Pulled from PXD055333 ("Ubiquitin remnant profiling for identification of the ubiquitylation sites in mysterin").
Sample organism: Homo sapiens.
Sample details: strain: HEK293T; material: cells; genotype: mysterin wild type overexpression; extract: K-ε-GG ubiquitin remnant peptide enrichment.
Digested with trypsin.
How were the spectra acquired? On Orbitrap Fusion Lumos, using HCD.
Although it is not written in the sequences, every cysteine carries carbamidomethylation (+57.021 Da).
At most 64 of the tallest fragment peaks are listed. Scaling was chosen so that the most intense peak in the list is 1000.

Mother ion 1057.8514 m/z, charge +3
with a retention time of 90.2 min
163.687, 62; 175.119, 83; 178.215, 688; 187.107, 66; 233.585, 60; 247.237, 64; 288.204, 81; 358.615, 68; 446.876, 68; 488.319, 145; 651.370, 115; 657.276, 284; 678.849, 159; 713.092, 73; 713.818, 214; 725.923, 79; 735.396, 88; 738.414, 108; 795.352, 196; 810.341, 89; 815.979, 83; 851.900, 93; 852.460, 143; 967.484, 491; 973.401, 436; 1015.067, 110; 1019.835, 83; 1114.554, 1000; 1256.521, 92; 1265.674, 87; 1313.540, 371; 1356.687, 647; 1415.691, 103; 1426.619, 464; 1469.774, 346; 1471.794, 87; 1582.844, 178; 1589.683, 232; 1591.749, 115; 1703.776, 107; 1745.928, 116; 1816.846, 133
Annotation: 175.119 [y1] | 288.204 [y2] | 488.319 [y4] | 738.414 [y6] | 852.460 [y7] | 967.484 [y8] | 1114.554 [y9] | 1356.687 [y10] | 678.849 [y10++] | 1469.774 [y11] | 735.396 [y11++] | 1582.844 [y12] | 1745.928 [y13] | 810.341 [b8] | 973.401 [b9] | 1256.521 [b12] | 1313.540 [b13] | 657.276 [b13++] | 1426.619 [b14] | 713.818 [b14++] | 1589.683 [b15] | 795.352 [b15++] | 851.900 [b16++] | 187.107 [a2]
Best hit: DVQAGSHDYPGEGIYLLK[GG]FDNSYSLLR (almost certain)
Error: +0.5 ppm | Order not shown by the fragments: D1-D8, P10-E12, S22-Y23, S24-L25